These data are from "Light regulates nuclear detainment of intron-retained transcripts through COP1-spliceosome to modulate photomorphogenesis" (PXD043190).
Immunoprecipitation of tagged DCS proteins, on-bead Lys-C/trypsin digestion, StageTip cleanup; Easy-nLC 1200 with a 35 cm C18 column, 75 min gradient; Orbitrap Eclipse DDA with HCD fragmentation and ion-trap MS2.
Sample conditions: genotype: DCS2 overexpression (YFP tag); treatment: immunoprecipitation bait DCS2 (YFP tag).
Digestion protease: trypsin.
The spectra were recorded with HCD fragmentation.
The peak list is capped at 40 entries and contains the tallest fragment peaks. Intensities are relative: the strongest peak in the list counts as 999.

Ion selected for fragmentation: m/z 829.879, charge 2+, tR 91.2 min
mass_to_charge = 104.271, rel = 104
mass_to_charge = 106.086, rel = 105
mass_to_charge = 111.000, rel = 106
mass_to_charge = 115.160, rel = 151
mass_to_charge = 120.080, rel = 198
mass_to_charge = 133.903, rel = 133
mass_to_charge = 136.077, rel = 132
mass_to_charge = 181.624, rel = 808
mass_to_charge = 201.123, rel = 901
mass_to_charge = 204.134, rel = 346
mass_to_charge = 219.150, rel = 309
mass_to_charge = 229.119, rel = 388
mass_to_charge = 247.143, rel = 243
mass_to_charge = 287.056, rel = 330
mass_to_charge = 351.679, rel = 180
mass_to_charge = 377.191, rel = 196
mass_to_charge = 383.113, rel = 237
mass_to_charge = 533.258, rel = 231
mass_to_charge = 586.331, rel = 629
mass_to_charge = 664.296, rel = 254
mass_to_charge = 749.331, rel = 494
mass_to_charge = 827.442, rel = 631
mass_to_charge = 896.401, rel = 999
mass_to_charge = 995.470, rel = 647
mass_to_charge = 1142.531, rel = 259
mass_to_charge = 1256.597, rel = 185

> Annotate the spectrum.
120.080 -> imm. F, 201.123 -> a2, 204.134 -> y2, 219.150 -> int(FV-CO), 229.119 -> b2, 247.143 -> int(FV), 533.258 -> y5, 664.296 -> b6, 749.331 -> y7, 896.401 -> y8, 995.470 -> y9, 1142.531 -> y10

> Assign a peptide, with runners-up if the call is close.
* DLSSNFVFSEDDVGK (near certain, 99%)